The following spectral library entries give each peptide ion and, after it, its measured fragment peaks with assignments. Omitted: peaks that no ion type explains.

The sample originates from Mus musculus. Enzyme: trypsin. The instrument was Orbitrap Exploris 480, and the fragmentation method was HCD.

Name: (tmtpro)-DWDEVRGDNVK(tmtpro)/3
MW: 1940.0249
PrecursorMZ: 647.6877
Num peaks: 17
305.216 35 cleaved tag
420.244 74 b1
451.323 72 y1
546.334 61 y7++
550.394 21 y2
553.289 23 b6++
610.854 72 y8++
639.311 61 b8++
664.437 43 y3
696.334 15 b9++
721.353 100 b3
761.409 51 y10++
761.910 61 y10++ isotope
836.486 36 y5
850.397 80 b4
949.465 17 b5
975.563 27 y6-NH3
Est. probability: 0.99

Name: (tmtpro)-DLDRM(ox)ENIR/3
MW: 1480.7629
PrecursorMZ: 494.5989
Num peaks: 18
158.094 12 y1-NH3
175.120 61 y1
271.179 6 y2-NH3
305.217 6 cleaved tag
385.223 7 y3-NH3
385.720 42 y6-CH4SO++
402.250 15 y3
402.734 6 b4++
417.721 6 y6++
420.245 42 b1
473.266 100 parent-CH4SO+++
499.777 79 y8-CH4SO++
531.293 21 y4
531.777 7 y8++
533.330 13 b2
597.798 6 b7++
614.330 35 y5-CH4SO
648.358 19 b3
Est. probability: 0.99

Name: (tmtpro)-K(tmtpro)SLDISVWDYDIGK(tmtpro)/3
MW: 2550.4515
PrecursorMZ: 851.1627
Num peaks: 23
136.076 40 Imm-Y
159.092 36 Imm-W
201.124 8 SL internal
302.115 7 WD internal
305.215 79 cleaved tag
451.322 100 y1
508.344 88 y2
526.836 74 b4++
583.378 24 b5++
617.888 31 b6-H2O++
621.428 40 y3
626.894 57 b6++
667.422 15 b7-H2O++
676.429 19 b7++
736.456 24 y4
737.520 9 b1
826.983 23 b9++
899.518 25 y5
966.030 11 b11++
1014.546 21 y6
1052.663 23 b4
1200.625 14 y7
1252.782 9 b6
Est. probability: 0.99

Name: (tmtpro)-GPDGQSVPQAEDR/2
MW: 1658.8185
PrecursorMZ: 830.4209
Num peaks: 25
175.120 45 y1
290.147 19 y2
297.157 6 PQA internal
305.214 13 cleaved tag
362.237 19 b1
426.200 5 PQAE internal
473.201 5 y4-NH3
490.228 6 y4
541.228 9 PQAED internal
574.318 34 b3
618.286 5 y5
698.313 17 y6-NH3
715.339 50 y6
759.400 8 b5
814.411 6 y7
821.414 6 parent-H2O++
828.421 8 b6-H2O
846.431 24 b6
901.440 12 y8
917.507 6 a7
927.488 8 b7-H2O
945.500 24 b7
1086.521 100 y10
1184.524 4 y11-NH3
1298.604 15 y12
Est. probability: 0.99

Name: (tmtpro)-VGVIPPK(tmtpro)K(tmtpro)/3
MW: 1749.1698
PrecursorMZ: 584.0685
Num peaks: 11
305.216 43 cleaved tag
376.291 19 a1
404.286 26 b1
451.324 21 y1
461.308 34 b2
532.382 30 a3
539.372 77 y4++
560.377 100 b3
673.463 79 b4
980.683 30 y3
1077.737 80 y4
Est. probability: 0.99

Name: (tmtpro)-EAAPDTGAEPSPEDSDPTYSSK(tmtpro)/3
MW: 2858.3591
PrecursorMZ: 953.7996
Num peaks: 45
157.098 6 PS-CO internal
167.082 6 PS-H2O internal
171.113 4 PT-CO internal
181.098 6 PT-H2O internal
185.093 11 PS internal
199.108 15 PT internal
213.088 6 PD internal
227.104 15 EP internal
296.125 17 PDT-H2O internal
305.215 8 cleaved tag
314.136 10 PDT internal
342.131 21 PED internal
411.189 4 EPSP internal
429.163 11 SPED internal
434.259 16 b1
442.195 5 PDTGA internal
451.322 16 y1
493.780 10 y6++
505.296 27 b2
526.216 7 PSPED internal
538.354 31 y2
544.191 38 PEDSD internal
548.338 9 a3
558.323 4 b3-H2O
576.334 100 b3
625.387 48 y3
765.372 11 y11++
788.413 22 b5
788.451 23 y4
889.459 5 b6
889.507 8 y5
946.484 11 b7
968.541 7 y6-H2O
986.552 70 y6
989.528 4 a8
1017.521 20 b8
1101.582 5 y7
1118.571 7 a9
1146.565 38 b9
1188.616 6 y8
1303.644 6 y9
1312.638 5 b11-H2O
1330.651 4 b11
1529.735 5 y11
1713.824 4 y13
Est. probability: 0.99